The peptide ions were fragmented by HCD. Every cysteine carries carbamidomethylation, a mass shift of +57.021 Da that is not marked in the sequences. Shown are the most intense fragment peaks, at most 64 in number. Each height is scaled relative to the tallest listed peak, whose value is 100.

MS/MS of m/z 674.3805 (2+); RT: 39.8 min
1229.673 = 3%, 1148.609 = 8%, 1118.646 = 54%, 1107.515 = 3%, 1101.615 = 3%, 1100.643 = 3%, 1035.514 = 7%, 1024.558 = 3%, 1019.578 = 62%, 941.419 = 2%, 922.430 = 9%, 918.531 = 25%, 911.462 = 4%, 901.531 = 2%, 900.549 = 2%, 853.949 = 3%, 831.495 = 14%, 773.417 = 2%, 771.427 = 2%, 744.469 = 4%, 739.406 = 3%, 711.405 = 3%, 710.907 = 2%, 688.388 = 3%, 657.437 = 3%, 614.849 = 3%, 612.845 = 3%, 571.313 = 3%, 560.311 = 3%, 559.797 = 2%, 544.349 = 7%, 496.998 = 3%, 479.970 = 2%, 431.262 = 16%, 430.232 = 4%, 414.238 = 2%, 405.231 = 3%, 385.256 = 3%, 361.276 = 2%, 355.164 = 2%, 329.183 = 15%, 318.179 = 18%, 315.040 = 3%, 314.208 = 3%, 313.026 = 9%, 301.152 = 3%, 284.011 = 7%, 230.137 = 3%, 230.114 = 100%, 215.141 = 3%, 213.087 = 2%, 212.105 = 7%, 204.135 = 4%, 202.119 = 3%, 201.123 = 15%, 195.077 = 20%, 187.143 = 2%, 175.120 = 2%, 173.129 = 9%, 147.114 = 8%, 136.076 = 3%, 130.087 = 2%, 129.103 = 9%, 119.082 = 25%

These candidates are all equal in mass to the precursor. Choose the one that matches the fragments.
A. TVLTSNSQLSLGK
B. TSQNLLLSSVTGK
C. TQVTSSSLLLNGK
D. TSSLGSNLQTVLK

C

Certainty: 99%
Ion assignments: 230.114 b2 | 1019.578 y10 | 1118.646 y11 | 918.531 y9 | 318.179 y3 | 431.262 y4 | 329.183 b3 | 201.123 int VT | 831.495 y8 | 129.103 y1-H2O | 173.129 int VT-CO | 147.114 y1 | 544.349 y5 | 212.105 b2-H2O | 744.469 y7 | 204.135 y2 | 430.232 b4 | 202.119 a2 | 1101.615 y11-NH3 | 1100.643 y11-H2O | 314.208 int SLL | 614.849 y12-H2O++ | 657.437 y6 | 301.152 y3-NH3 | 1229.673 y12-NH3 | 130.087 y1-NH3 | 213.087 b2-NH3 | 414.238 y4-NH3